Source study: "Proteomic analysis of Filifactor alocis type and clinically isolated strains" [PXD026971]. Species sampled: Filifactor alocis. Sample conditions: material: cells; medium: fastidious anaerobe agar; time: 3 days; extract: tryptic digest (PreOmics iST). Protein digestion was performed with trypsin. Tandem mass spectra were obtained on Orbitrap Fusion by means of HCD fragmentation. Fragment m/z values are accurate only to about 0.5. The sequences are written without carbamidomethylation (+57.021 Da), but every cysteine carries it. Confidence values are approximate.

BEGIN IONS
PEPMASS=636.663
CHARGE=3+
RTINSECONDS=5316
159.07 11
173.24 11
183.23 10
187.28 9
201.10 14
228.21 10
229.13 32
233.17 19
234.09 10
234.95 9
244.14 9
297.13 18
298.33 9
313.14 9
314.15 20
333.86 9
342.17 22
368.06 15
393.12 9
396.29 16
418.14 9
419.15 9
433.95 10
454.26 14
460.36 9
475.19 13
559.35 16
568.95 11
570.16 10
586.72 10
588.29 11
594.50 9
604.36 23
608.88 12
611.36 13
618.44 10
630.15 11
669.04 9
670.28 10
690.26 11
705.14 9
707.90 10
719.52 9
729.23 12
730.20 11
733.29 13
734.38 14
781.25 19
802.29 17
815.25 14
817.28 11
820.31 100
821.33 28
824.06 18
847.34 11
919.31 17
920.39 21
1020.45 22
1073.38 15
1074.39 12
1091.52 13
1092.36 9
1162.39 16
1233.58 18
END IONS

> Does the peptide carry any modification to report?
No modifications to list.

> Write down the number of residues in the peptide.
19 amino acid residues.

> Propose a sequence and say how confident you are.
GGNLAVYAAATVSEELQSK
Confidence: very high, 99%

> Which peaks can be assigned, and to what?
a3 201.10
b3 229.13
b4 342.17
y8(2+) 460.36
y4 475.19
b13(2+) 588.29
y5 604.36
b8-17 729.23
y6 733.29
y7-18 802.29
b9 817.28
y7 820.31
y7 13C 821.33
y8 919.31
y9 1020.45
y10 1091.52
y10 13C 1092.36
y11 1162.39
y12 1233.58

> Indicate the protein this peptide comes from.
DUF2974 domain-containing protein (HMPREF0389_01465, D6GTM7), residues 173 to 191.